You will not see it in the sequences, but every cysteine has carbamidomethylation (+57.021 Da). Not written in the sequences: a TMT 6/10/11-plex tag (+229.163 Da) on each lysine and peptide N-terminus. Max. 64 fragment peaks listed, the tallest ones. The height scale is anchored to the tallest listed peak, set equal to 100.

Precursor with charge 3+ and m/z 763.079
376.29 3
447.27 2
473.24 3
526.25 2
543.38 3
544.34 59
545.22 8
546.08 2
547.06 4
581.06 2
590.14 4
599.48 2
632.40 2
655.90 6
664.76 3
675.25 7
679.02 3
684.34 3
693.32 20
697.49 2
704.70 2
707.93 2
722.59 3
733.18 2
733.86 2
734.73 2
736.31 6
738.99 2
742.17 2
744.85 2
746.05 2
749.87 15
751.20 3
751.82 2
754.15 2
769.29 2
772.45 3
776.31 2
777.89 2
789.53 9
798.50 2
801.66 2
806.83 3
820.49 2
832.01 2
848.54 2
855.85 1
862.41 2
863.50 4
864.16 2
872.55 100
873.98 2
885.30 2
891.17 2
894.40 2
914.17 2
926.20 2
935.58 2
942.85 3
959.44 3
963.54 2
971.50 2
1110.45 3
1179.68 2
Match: ALFATETFSMGLNMPAK
Estimated confidence: 0.99
Not ruled out: none
Mods: only the fixed ones
Calculated monoisotopic mass: 2286.2158 Da
Intensity explained: 69%
Backbone bonds with an ion: 10 of 16
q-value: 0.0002
From protein: ATP-dependent RNA helicase DOB1 (PAPYR_3393, A0ABQ8UMG4)
Species: Paratrimastix pyriformis
Neutral mass: 2286.215 Da
Identified fragments: 376.29 = y1, 543.38 = b3-H2O, 544.34 = y3, 545.22 = y3 13C, 599.48 = b9++, 664.76 = b10++, 675.25 = y4, 693.32 = b11++, 749.87 = b12++, 772.45 = y5-NH3, 789.53 = y5, 806.83 = b13++, 862.41 = b6, 872.55 = b14++, 959.44 = y7, 963.54 = b7, 1110.45 = b8

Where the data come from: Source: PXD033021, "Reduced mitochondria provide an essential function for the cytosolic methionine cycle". Organism of origin: Paratrimastix pyriformis. The sample: material: cells; tmt channels: differential centrifugation subcellular fractions (LOPIT). For digestion, trypsin was used. Setup: Orbitrap Fusion, CID. Fragment tolerance: 0.5 m/z.